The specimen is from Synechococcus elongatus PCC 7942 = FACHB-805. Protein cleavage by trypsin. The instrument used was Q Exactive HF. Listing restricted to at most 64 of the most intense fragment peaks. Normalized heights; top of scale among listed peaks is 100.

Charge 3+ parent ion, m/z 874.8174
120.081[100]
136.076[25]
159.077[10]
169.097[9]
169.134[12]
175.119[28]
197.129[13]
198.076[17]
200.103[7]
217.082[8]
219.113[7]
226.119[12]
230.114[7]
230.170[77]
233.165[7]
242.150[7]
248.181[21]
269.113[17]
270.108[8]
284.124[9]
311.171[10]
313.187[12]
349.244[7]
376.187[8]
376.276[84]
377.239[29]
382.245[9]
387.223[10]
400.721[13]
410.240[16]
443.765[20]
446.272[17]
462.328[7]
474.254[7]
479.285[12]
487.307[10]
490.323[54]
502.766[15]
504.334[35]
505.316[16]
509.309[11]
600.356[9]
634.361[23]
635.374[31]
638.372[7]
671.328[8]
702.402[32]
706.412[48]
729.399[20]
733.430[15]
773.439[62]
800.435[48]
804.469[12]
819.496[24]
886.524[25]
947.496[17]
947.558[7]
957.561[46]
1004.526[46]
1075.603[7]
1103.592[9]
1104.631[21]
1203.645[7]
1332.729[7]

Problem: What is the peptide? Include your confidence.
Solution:
- (tmt)-FIPDALAFLDTNQQLAMQK(tmt) (confidence 0.99)

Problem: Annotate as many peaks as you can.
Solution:
Imm-F 120.081
internal DT 217.082
internal AF 219.113
cleaved tag 230.170
internal QL 242.150
internal PDA 284.124
internal QLA 313.187
a1 349.244
internal FLD 376.187
y1 376.276
b1 377.239
a2 462.328
y2-NH3 487.307
b2 490.323
y2 504.334
y3 635.374
b4 702.402
y4 706.412
b5 773.439
y5 819.496
b6 886.524
y6 947.558
b7 957.561
b8 1104.631
b10 1332.729
Another precursor seems to contribute: (tmt)-QIEEAFGVSAAAPVGGVVVAAAAGAAAEAVEEK(tmt) [z=4] - y2 505.316, b3 600.356, y3 634.361, b4 729.399, y4 733.430, b5 800.435, y5 804.469, b7 1004.526, b8 1103.592, y10 1203.645